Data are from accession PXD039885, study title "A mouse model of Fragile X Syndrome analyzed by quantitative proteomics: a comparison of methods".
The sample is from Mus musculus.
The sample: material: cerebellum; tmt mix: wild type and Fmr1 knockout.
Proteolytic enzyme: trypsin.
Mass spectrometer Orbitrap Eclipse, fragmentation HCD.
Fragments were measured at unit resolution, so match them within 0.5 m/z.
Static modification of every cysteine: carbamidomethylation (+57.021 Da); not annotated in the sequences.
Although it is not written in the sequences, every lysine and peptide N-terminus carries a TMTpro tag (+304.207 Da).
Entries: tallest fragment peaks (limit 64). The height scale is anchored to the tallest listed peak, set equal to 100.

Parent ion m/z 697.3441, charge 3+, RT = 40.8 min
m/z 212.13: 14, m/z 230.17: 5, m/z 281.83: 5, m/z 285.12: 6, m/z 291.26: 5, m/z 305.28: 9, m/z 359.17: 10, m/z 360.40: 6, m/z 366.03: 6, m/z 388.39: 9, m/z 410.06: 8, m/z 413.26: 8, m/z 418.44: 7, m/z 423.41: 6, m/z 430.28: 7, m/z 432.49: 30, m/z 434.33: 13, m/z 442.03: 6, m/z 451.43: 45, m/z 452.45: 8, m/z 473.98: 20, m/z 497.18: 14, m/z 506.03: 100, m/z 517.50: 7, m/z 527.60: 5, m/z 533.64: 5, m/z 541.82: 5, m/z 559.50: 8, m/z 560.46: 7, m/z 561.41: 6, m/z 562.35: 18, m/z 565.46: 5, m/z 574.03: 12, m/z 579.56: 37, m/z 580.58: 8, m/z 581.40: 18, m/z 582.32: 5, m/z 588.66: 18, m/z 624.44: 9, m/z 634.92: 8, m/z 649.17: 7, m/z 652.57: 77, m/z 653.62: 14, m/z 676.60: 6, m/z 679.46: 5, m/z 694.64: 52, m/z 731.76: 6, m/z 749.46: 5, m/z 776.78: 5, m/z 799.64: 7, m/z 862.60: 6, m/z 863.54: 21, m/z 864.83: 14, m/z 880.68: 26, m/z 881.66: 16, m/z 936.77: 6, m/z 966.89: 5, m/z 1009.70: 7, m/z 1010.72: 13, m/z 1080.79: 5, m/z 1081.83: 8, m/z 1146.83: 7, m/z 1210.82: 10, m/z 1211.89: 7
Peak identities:
y1	451.43
y2	579.56
y3	694.64
y4	880.68
y5	1009.70
y6	1080.79
b1	434.33
b2	581.40
b3	652.57
b4	749.46
b5	863.54
b5^2	432.49
b6	1010.72
b6^2	506.03
b7	1081.83
b8	1210.82
y3-H2O	676.60
y4-H2O	862.60
b6-H2O^2	497.18
a3	624.44
y1+i	452.45
y2+i	580.58
b2+i	582.32
b3+i	653.62
y4+i	881.66
b8+i	1211.89
Peptide call: EM(ox)APNM(ox)AEWDQK (almost certain)
Modified residues: oxidation on M2 and oxidation on M6
Calculated monoisotopic mass: 2089.0106 Da
Mass error: -0.0 ppm
Matched intensity: 65%
Bond coverage: 11 of 11
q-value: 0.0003
Protein match: Isobutyryl-CoA dehydrogenase, mitochondrial (Acad8, Q9D7B6)
Neutral mass: 2089.010 Da